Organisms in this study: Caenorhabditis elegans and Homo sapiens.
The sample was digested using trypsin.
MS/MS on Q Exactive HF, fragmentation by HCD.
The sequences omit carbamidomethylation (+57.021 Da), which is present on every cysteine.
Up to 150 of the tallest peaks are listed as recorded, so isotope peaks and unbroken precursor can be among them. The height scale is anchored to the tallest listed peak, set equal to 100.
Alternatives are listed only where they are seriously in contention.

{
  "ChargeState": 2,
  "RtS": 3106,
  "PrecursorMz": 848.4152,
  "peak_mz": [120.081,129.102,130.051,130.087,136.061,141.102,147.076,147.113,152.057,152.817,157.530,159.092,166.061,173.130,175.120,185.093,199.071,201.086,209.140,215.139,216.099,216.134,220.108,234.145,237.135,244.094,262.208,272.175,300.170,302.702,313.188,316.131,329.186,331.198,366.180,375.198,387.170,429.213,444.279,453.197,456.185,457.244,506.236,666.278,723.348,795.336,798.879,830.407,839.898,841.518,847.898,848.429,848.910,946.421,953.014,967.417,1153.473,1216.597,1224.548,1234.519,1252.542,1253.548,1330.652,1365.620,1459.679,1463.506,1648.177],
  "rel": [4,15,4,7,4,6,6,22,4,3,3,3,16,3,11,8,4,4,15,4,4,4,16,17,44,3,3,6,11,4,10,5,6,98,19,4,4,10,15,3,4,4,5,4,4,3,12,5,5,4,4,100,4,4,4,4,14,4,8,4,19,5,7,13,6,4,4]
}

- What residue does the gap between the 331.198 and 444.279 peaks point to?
  The residue matching the gap of 113.081 is leucine or isoleucine (L/I), residue mass 113.084.

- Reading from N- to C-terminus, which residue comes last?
  Lysine, K.

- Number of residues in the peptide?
  Number of residues: 16.

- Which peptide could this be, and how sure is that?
  VHENGEETAEGVIPSK
ID confidence: 0.99
Other possibilities: none in contention

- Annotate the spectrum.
  y1	147.113
y2	234.145
y3	331.198
y4	444.279
y12	1216.597
y13	1330.652
y14	1459.679
y15^2+	798.879
b2	237.135
b3	366.180
b6	666.278
b7	795.336
b9	967.417
b11	1153.473
b12	1252.542
b13	1365.620
y1-18	129.102
y1-17	130.087
y2-18	216.134
y3-18	313.188
b12-18	1234.519
a2	209.140
a12	1224.548
precursor-17^2+	839.898
int PS	185.093
int AE	201.086
int EN-28	216.099
int EN	244.094
b12 isotope	1253.548

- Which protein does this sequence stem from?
  Disks large homolog 1 (dlg-1, G5ECY0, Caenorhabditis elegans), residues 668 to 683.